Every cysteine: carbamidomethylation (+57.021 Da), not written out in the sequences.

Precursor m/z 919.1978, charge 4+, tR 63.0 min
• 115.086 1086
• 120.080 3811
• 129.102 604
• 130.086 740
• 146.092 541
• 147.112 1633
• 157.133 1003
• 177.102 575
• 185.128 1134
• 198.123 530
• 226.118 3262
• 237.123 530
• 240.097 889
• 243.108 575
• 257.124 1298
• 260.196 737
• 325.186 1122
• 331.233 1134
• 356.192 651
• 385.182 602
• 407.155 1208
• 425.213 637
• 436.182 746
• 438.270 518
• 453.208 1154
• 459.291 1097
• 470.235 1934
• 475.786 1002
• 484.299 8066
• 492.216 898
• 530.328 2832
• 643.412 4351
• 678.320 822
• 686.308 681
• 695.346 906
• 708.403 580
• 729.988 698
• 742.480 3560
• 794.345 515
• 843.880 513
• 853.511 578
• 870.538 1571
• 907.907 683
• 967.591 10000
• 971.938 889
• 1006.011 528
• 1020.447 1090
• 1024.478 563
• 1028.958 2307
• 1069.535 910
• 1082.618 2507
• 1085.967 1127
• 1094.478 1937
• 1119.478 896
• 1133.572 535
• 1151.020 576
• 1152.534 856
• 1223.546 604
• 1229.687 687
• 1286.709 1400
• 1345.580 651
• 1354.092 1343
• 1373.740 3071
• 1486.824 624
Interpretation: unidentified
Measured neutral mass: 3672.762 Da

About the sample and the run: Recorded for this sample: organism: Brassica napus; material: rapeseed protein isolate; extract: alkaline extraction, acid precipitation, soluble at pH 7.2, ultrafiltration 3 kDa. Proteolysis: trypsin. Spectra from Orbitrap Exploris 480, fragmentation method HCD.